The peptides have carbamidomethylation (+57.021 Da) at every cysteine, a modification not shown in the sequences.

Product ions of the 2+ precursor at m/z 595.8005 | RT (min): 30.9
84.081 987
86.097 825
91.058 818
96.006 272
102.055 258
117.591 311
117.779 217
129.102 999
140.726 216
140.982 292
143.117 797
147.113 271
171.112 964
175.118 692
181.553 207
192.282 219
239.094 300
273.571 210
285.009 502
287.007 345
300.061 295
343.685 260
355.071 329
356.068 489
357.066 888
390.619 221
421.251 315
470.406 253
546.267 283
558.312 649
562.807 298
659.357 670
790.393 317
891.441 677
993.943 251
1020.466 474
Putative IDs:
1. VAETMTHFVR [very high]
Modified residues: none; Chemical formula: C52H83N15O15S; Calculated mass: 1189.5914 Da; Error: -4.1 ppm; Share of listed intensity explained: 37%; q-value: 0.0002; Neutral mass: 1189.586 Da; Order not fixed by the main ion series: F8-V9
Peak labels: 102.055: E immonium, 143.117: a2, 171.112: b2, 175.118: y1, 421.251: y3, 546.267: y9(2+), 558.312: y4, 659.357: y5, 790.393: y6, 891.441: y7, 1020.466: y8

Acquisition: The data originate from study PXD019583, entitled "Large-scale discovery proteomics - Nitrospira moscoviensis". Sample origin: Nitrospira moscoviensis. Sample details: run type: fraction series; strain: M-1; genome: NZ_CP011801.1; material: cells; medium: NOB mineral salts medium with nitrite; setting: membrane bioreactor, steady state; extract: soluble protein fraction, high pH reversed-phase fractionated; fraction: high pH fraction 5. The protein sample was treated with trypsin for digestion. MS instrument: Q Exactive.